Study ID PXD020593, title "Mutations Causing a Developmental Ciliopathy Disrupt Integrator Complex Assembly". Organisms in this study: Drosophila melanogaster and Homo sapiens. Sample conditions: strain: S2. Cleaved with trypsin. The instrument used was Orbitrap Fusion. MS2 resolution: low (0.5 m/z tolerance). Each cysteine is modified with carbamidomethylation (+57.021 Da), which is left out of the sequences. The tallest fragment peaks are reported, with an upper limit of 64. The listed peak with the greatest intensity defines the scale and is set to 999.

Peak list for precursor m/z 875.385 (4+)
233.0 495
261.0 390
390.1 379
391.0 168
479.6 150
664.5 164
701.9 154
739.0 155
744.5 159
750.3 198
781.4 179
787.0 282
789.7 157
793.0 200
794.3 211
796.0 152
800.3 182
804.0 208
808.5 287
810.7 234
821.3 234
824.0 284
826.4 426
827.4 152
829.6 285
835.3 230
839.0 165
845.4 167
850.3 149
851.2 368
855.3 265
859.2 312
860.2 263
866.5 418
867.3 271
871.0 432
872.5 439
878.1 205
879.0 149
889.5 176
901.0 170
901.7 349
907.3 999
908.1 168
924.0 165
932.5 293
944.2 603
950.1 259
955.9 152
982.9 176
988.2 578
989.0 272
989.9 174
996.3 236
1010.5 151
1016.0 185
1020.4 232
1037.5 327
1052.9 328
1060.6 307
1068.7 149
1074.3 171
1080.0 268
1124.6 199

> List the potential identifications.
MEEM(+15.99)DQSQQQQQQQQHQQQQHGEIM(+15.99)LSR (99%)

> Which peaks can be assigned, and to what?
821.3: y7, 479.6: y8²⁺, 932.5: y15²⁺, 1060.6: y17²⁺, 1124.6: y18²⁺, 750.3: y18³⁺, 793.0: y19³⁺, 907.3: y22³⁺, 1037.5: y25³⁺, 261.0: b2, 390.1: b3, 233.0: a2, 871.0: precursor-H2O⁴⁺